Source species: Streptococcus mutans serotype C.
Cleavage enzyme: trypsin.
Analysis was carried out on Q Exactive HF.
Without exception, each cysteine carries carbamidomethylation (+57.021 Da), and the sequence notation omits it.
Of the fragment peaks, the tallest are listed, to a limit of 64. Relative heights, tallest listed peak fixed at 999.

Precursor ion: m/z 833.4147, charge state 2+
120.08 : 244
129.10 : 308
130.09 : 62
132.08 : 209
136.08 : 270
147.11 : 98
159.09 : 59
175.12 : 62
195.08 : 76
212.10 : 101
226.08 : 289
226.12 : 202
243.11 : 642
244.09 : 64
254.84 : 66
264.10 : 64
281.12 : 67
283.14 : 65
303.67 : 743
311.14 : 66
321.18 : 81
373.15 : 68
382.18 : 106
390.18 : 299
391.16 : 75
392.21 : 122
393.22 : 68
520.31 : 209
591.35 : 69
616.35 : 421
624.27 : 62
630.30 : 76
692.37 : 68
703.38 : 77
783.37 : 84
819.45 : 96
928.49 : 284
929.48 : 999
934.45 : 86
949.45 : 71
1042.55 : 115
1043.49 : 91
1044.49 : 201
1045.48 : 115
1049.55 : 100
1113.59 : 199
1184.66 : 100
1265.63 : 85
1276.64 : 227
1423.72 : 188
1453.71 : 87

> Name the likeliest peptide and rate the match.
NQFYALPQ(+0.98)SPQMLK
ID confidence: probable

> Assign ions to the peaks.
- immonium F, 120.08
- y1-H2O, 129.10
- y1-NH3, 130.09
- immonium Y, 136.08
- y1, 147.11
- b2-NH3, 226.08
- int(PQ), 226.12
- b2, 243.11
- int(FY-CO), 283.14
- int(FY), 311.14
- b3-NH3, 373.15
- int(FYA), 382.18
- b3, 390.18
- y5, 616.35
- b5, 624.27
- y6, 703.38
- y8, 929.48
- y9, 1042.55
- y10, 1113.59
- y11, 1276.64
- y12, 1423.72

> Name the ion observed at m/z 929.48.
m/z 929.48 is assigned as y8, that is, the last 8 residues (PQSPQMLK), charge 1+.

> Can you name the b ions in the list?
b2, b3 and b5.